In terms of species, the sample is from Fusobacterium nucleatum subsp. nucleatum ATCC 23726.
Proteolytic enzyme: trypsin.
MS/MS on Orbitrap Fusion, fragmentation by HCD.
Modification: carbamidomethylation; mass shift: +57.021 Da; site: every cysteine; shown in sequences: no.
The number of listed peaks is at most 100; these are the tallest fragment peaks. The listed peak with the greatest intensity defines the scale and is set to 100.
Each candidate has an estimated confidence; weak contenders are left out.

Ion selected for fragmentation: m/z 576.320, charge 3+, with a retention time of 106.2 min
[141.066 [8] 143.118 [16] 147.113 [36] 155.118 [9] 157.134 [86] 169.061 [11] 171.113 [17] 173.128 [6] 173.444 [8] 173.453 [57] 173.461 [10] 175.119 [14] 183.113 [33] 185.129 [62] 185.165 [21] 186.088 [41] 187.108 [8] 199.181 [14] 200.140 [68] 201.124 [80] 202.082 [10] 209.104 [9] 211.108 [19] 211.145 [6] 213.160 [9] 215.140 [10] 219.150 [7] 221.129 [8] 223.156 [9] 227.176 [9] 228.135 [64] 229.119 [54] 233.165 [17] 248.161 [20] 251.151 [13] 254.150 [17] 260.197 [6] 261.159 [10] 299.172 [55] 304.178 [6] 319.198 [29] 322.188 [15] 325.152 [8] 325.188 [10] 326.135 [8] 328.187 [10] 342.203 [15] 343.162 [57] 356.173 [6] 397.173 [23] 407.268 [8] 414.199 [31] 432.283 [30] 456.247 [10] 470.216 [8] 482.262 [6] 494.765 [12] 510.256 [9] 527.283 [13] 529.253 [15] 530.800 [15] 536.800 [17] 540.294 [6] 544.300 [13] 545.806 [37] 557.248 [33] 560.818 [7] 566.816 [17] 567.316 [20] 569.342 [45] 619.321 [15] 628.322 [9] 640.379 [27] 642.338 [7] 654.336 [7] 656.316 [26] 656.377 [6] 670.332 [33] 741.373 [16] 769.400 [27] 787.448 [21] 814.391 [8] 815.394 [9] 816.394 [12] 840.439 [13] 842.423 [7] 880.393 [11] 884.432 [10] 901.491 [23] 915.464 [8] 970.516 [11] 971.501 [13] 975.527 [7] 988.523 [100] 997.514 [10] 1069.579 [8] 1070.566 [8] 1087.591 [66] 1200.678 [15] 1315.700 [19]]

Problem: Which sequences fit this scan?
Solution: IANLDIVSNFAHIATK [99%]

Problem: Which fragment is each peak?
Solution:
147.113: y1
248.161: y2
319.198: y3
432.283: y4
569.342: y5
787.448: y7
901.491: y8
988.523: y9
494.765: y9²⁺
544.300: y10²⁺
1200.678: y11
1315.700: y12
185.129: b2
299.172: b3
527.283: b5
1087.591: b10
970.516: y9-H2O
971.501: y9-NH3
510.256: b5-NH3
1069.579: b10-H2O
157.134: a2
322.188: AHI internal
328.187: DIV internal
342.203: LDI internal
343.162: NLD internal
356.173: FAH internal
414.199: ANLD internal
456.247: NLDI internal
470.216: NFAH internal

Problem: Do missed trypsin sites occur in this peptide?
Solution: No missed sites.

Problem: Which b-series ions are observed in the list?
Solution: b2, b3, b5 and b10.

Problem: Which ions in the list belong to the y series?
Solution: y1, y2, y3, y4, y5, y7, y8, y9, y10, y11 and y12.

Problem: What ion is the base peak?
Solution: The ion y9 gives the peak at m/z 988.523; it corresponds to the last 9 residues (SNFAHIATK), charge 1+.